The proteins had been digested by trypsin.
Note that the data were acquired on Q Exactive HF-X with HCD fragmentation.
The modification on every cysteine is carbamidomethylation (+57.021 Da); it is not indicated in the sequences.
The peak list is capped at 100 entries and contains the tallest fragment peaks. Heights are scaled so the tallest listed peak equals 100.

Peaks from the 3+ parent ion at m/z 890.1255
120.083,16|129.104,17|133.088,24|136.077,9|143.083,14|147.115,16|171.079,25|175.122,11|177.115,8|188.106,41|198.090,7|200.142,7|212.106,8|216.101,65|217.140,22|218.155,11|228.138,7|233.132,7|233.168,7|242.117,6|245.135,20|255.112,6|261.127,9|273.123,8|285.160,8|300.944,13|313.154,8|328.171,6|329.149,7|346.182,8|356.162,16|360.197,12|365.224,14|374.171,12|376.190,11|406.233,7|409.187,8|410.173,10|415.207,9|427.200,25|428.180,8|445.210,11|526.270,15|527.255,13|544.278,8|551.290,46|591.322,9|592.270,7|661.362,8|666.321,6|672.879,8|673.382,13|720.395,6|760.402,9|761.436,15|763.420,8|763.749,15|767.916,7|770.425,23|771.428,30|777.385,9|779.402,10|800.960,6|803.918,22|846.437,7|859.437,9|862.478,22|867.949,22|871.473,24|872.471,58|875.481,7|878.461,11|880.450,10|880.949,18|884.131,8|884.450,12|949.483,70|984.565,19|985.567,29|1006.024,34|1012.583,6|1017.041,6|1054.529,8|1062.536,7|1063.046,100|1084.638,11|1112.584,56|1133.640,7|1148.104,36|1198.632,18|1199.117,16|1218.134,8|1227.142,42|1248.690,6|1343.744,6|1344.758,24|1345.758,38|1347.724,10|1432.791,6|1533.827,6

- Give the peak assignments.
  120.083 [imm F] | 129.104 [y(1)-H2O+] | 136.077 [imm Y] | 147.115 [y(1)+] | 188.106 [a(2)+] | 198.090 [b(2)-H2O+] | 200.142 [y(2)-H2O+] | 216.101 [b(2)+] | 218.155 [y(2)+] | 228.138 [int NL] | 255.112 [b(3)-H2O+] | 273.123 [b(3)+] | 285.160 [int AVN] | 356.162 [b(4)-H2O+] | 365.224 [y(3)+] | 374.171 [b(4)+] | 427.200 [b(5)-H2O+] | 428.180 [b(5)-NH3+] | 445.210 [b(5)+] | 526.270 [b(6)-H2O+] | 527.255 [b(6)-NH3+] | 544.278 [b(6)+] | 551.290 [y(5)+] | 666.321 [y(6)+] | 760.402 [y(14)++] | 779.402 [y(7)+] | 803.918 [y(15)++] | 859.437 [y(16)-NH3++] | 867.949 [y(16)++] | 884.450 [precursor-NH3+++] | 949.483 [y(17)++] | 1006.024 [y(18)++] | 1054.529 [y(19)-NH3++] | 1062.536 [b(10)+] | 1063.046 [y(19)++] | 1112.584 [y(20)++] | 1133.640 [y(10)+] | 1148.104 [y(21)++] | 1198.632 [y(22)++] | 1218.134 [y(23)-H2O++] | 1227.142 [y(23)++]

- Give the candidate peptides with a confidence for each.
  - NTGTAVNLYQSGDVDRVVLDGEFAK, near certain, 99%

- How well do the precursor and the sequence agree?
  Since the calculated m/z is 890.1120, the error works out to +15.2 ppm.

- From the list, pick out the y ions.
  y1, y2, y3, y5, y6, y7, y10, y14, y15, y16, y17, y18, y19, y20, y21, y22 and y23.

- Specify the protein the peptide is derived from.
  Peptide ABC transporter substrate-binding protein (CNY62_02685, A0A1D2LUF9, Brochothrix thermosphacta), residues 257 to 281; the same sequence is also encoded elsewhere (other genes: 1).